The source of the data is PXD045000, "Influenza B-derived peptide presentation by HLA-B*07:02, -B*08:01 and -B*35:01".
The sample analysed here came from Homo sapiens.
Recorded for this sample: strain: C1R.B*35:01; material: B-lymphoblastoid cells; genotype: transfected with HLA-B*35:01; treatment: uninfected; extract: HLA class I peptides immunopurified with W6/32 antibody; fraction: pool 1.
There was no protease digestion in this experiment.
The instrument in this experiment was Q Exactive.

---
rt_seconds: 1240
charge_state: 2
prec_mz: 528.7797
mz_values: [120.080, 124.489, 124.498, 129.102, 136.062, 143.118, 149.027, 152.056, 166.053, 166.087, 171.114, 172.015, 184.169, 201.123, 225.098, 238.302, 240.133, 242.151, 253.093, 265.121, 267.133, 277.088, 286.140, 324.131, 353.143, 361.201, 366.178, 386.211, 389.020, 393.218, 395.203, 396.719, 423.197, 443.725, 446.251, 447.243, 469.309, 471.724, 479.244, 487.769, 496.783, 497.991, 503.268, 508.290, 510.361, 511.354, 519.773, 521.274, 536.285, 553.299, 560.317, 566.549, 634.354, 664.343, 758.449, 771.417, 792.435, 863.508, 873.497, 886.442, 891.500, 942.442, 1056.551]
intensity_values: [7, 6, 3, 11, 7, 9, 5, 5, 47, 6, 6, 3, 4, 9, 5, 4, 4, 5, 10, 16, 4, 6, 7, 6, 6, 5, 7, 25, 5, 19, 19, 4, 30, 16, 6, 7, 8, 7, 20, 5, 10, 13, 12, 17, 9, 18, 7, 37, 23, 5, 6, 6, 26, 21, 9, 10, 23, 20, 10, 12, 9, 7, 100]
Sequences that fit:
1) VADHIQKVM(+15.99) (99%)
Modifications: oxidation on M9
Calculated mass: 1055.5434 Da
Mass error: +1.4 ppm
Explained intensity: 75%
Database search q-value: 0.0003
Source protein: Coatomer subunit gamma-1 (COPG1, Q9Y678)
Location: 760-768
Taxon: Homo sapiens
Annotated peaks: a(2) (143.12), y(1) (166.05), b(2) (171.11), y(2)-CH4SO (201.12), internal DH-CO (225.10), internal IQ (242.15), internal DH (253.09), y(2) (265.12), b(3) (286.14), internal ADH (324.13), internal DHI (366.18), y(6)^2+ (386.21), y(3) (393.22), a(4) (395.20), b(7)^2+ (396.72), b(4) (423.20), y(7)^2+ (443.73), b(8)^2+ (446.25), y(8)-CH4SO^2+ (447.24), internal IQKV (469.31), y(8)^2+ (479.24), a(5) (508.29), prec-H2O^2+ (519.77), y(4) (521.27), b(5) (536.29), y(5) (634.35), b(6) (664.34), y(6) (771.42), b(7) (792.44), a(8) (863.51), b(8)-H2O (873.50), y(7) (886.44), b(8) (891.50), prec (1056.55)